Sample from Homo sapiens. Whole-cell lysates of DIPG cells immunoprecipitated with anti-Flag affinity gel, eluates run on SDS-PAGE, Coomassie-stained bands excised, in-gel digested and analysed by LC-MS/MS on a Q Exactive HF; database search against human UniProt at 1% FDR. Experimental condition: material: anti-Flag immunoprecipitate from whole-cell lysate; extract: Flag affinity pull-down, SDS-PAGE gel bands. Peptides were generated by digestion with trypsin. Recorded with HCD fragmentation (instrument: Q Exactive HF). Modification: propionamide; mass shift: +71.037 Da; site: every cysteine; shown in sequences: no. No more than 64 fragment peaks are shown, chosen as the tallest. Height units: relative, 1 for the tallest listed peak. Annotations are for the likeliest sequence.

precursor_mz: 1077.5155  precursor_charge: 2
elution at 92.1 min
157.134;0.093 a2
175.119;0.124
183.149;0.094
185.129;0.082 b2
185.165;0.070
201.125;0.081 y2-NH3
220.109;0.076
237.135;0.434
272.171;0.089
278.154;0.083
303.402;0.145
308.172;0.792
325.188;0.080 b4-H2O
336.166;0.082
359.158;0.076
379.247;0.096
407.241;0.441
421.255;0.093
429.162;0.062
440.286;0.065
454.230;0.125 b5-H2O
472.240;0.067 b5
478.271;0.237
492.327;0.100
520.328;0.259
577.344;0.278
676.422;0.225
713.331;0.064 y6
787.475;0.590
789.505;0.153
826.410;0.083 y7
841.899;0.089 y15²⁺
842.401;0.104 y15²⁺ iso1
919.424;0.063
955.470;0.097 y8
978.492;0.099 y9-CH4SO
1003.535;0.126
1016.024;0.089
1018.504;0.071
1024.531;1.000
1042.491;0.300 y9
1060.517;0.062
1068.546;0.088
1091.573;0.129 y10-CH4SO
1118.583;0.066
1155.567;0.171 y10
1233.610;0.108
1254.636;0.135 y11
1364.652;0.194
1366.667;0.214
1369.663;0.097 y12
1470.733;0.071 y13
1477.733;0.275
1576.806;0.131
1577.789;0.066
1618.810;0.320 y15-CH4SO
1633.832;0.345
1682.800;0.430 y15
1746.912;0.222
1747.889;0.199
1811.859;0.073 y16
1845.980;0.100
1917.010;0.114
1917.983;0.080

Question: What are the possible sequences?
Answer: AIGTEPDTDVLSEIM[Oxidation]NSFAK (0.99)

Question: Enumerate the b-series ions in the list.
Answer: b2 and b5.

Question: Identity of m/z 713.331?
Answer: The signal at m/z 713.331 is annotated y6: the last 6 residues (MNSFAK), charge 1+.